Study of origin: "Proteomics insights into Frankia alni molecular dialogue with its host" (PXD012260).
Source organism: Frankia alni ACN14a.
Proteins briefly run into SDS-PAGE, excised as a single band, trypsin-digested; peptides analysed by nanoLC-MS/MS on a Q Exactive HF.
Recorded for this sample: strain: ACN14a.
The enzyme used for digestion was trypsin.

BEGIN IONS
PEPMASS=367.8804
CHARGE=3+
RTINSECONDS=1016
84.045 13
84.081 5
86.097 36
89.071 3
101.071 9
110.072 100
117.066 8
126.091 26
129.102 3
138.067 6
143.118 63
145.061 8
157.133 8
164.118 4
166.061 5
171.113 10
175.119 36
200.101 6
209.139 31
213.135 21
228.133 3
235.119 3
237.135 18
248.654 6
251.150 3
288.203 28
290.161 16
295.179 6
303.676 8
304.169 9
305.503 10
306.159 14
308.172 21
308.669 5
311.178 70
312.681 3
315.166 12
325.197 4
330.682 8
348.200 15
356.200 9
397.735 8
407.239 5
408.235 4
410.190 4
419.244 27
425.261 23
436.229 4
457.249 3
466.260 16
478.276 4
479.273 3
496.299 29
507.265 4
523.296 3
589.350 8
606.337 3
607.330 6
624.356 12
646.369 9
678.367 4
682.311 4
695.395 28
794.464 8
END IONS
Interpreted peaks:
y1 +R 175.119
y2 +L 288.203
y3 +H 425.261
y3++ 213.135
y4 +A 496.299
y4++ 248.654
y5 +Q 624.356
y5++ 312.681
y6 +A 695.395
y6++ 348.200
y7 +V 794.464
y7++ 397.735
y8++ +H 466.260
y8+++ 311.178
b2 +GL 171.113
b3 +H 308.172
b4 +V 407.239
b5 +A 478.276
b6 +Q 606.337
y3-NH3 408.235
y4-NH3 479.273
y5-NH3 607.330
y5-NH3++ 304.169
y6-NH3 678.367
b3-H2O 290.161
a2 143.118
int. AQ 200.101
int. HV-CO 209.139
int. HV 237.135
int. LH 251.150
int. HVAQ 436.229
imm. Q-NH3 84.045
imm. L/I 86.097
imm. Q 101.071
imm. H 110.072
Match: GLHVAQAHLR
Conf.: 99%
Calculated mass: 1100.6203 Da
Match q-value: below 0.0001
Protein's organism: Frankia alni
Neutral mass: 1100.619 Da
Residues the ladder does not order: G1-L2